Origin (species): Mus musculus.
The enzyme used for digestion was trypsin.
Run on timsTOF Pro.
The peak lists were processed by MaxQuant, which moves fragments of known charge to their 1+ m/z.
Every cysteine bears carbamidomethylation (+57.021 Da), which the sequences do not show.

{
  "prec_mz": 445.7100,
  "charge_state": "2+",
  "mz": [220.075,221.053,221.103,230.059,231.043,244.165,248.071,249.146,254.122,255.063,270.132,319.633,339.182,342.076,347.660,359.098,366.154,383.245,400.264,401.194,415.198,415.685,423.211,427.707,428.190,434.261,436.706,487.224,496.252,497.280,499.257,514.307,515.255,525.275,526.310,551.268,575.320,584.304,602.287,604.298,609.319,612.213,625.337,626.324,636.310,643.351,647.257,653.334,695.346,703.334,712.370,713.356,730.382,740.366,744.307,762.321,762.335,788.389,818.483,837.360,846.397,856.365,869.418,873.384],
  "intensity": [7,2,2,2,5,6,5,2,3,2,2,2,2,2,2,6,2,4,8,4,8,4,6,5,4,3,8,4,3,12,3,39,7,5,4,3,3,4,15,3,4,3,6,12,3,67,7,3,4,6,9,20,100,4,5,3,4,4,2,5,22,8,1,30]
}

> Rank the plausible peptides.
{"CSENRPK": 0.99}

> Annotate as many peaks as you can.
| m/z | ion |
|---|---|
| 220.08 | a2 |
| 230.06 | b2-H2O |
| 244.17 | y2 |
| 248.07 | b2 |
| 249.15 | y4-NH3++ |
| 359.10 | b3-H2O |
| 383.25 | y3-NH3 |
| 400.26 | y3 |
| 436.71 | parent-H2O++ |
| 487.22 | internal SENR |
| 497.28 | y4-NH3 |
| 514.31 | y4 |
| 625.34 | y5-H2O |
| 626.32 | y5-NH3 |
| 643.35 | y5 |
| 647.26 | b5 |
| 712.37 | y6-H2O |
| 713.36 | y6-NH3 |
| 730.38 | y6 |
| 744.31 | b6 |